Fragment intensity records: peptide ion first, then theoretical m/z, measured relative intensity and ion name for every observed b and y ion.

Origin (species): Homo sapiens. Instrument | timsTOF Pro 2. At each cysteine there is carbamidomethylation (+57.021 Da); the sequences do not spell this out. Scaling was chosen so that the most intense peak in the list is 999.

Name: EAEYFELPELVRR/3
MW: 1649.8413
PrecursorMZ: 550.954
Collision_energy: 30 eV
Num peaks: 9
336.711 605 y(5) 2+
385.238 281 y(6) 2+
441.780 999 y(7) 2+
506.301 605 y(8) 2+
579.835 872 y(9) 2+
661.367 492 y(10) 2+
672.415 352 y(5)
725.888 464 y(11) 2+
769.468 141 y(6)

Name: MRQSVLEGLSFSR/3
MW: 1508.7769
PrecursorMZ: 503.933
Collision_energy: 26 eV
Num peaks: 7
409.219 262 y(3)
496.251 999 y(4)
503.239 111 b(4)
602.308 726 b(5)
666.357 252 y(6)
715.392 222 b(6)
901.456 293 b(8)

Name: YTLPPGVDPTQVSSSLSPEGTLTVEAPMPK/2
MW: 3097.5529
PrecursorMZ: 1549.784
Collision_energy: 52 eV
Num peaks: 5
472.259 250 y(4)
543.296 250 y(5)
843.425 999 b(8)
1041.525 300 b(10)
1369.703 250 y(13)

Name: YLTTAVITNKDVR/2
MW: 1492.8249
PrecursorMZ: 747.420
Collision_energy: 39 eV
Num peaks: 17
274.187 999 y(2)
277.155 740 b(2)
378.202 470 b(3)
389.214 764 y(3)
550.287 141 b(5)
631.352 905 y(5)
649.356 282 b(6)
732.400 776 y(6)
762.440 717 b(7)
845.484 505 y(7)
863.487 165 b(8)
944.552 999 y(8)
1015.589 729 y(9)
1116.637 623 y(10)
1217.685 752 y(11)
1220.652 306 b(11)
1330.769 505 y(12)

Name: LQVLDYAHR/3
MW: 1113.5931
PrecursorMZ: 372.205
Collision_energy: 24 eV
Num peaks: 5
312.178 389 y(2)
383.215 999 y(3)
546.278 377 y(4)
661.305 477 y(5)
774.389 244 y(6)

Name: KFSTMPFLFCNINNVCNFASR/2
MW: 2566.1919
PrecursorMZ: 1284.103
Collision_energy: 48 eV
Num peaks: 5
595.291 472 b(5)
853.398 999 y(7)
967.441 182 y(8)
1081.484 781 y(9)
1486.722 182 b(12)

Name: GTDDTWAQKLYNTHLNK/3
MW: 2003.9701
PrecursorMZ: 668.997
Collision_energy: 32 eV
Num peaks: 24
261.156 514 y(2)
363.698 881 y(6) 2+
374.240 852 y(3)
389.130 588 b(4)
490.178 661 b(5)
511.299 323 y(4)
565.819 691 y(9) 2+
612.346 676 y(5)
629.849 764 y(10) 2+
665.367 779 y(11) 2+
676.257 617 b(6)
726.389 646 y(6)
758.407 602 y(12) 2+
808.931 999 y(13) 2+
866.444 720 y(14) 2+
875.353 309 b(8)
889.453 382 y(7)
923.958 999 y(15) 2+
929.940 823 b(16) 2+
1002.537 162 y(8)
1116.532 353 b(10)
1130.632 323 y(9)
1258.690 441 y(10)
1329.727 323 y(11)

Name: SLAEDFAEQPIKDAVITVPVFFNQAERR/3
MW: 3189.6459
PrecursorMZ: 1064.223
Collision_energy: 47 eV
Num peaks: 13
331.220 516 y(2)
516.230 758 b(5)
632.333 999 y(10) 2+
732.391 500 y(12) 2+
807.904 967 b(15) 2+
863.378 177 b(8)
1067.538 403 y(8)
1100.615 709 y(19) 2+
1164.645 354 y(20) 2+
1229.166 354 y(21) 2+
1264.685 387 y(22) 2+
1444.695 161 b(13)
1460.254 354 y(25) 2+

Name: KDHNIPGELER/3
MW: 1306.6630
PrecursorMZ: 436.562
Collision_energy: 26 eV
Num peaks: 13
273.648 64 y(4) 2+
350.685 541 y(6) 2+
353.188 433 b(6) 2+
381.188 344 b(3)
407.227 344 y(7) 2+
417.246 299 y(3)
495.231 445 b(4)
546.288 433 y(4)
567.283 363 b(10) 2+
603.310 936 y(5)
608.315 64 b(5)
700.362 999 y(6)
762.389 134 b(7)

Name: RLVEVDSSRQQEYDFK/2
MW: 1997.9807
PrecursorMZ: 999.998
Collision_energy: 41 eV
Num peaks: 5
498.303 922 b(4)
712.399 922 b(6)
957.431 922 y(7)
1287.596 999 y(10)
1501.692 461 y(12)

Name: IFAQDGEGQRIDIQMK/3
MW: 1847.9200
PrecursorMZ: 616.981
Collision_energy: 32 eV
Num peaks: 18
261.160 749 b(2)
278.153 586 y(2)
406.212 130 y(3)
452.258 999 y(7) 2+
519.296 130 y(4)
544.798 119 y(9) 2+
608.309 576 b(11) 2+
609.319 630 y(10) 2+
637.830 348 y(11) 2+
695.343 543 y(12) 2+
759.372 228 y(13) 2+
794.891 912 y(14) 2+
851.914 109 b(15) 2+
868.425 293 y(15) 2+
1031.567 315 y(8)
1088.588 543 y(9)
1274.652 391 y(11)
1389.679 337 y(12)

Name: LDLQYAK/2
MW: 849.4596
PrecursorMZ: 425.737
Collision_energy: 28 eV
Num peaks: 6
218.150 212 y(2)
342.202 364 b(3)
381.213 999 y(3)
509.272 542 y(4)
622.356 582 y(5)
737.383 384 y(6)

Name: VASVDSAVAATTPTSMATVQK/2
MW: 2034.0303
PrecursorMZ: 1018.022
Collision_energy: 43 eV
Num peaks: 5
630.309 999 b(7)
729.378 862 b(8)
800.415 666 b(9)
962.498 920 y(9)
1164.593 392 y(11)